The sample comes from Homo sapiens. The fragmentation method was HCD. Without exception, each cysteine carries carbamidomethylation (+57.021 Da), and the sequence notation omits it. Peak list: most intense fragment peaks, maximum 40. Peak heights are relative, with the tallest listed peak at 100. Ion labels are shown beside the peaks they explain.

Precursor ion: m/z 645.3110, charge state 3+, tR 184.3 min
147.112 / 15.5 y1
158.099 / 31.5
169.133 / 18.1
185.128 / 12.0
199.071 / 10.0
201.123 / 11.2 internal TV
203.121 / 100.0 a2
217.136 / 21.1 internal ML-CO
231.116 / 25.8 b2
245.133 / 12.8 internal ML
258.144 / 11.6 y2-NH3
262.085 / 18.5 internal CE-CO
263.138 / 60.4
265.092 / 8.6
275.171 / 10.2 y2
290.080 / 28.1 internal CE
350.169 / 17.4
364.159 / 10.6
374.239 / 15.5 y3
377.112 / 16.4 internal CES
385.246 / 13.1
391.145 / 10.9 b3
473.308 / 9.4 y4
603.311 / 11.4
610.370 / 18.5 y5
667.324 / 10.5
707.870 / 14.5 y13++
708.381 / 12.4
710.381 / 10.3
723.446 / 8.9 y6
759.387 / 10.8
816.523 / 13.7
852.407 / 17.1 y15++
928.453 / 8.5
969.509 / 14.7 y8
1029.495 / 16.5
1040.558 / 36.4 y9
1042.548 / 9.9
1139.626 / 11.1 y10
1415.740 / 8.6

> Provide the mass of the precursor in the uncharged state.
1932.911 Da [(m/z − 1.00728) × 3].

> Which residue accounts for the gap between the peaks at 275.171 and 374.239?
The distance between the peaks is 99.068, which fits the residue mass of valine (V), 99.068.

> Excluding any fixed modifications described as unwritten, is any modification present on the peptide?
No, none to report.

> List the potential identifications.
1) MVCESSTVADMLHVVQK (very strong)

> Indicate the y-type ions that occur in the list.
y1, y2, y3, y4, y5, y6, y8, y9, y10, y13 and y15.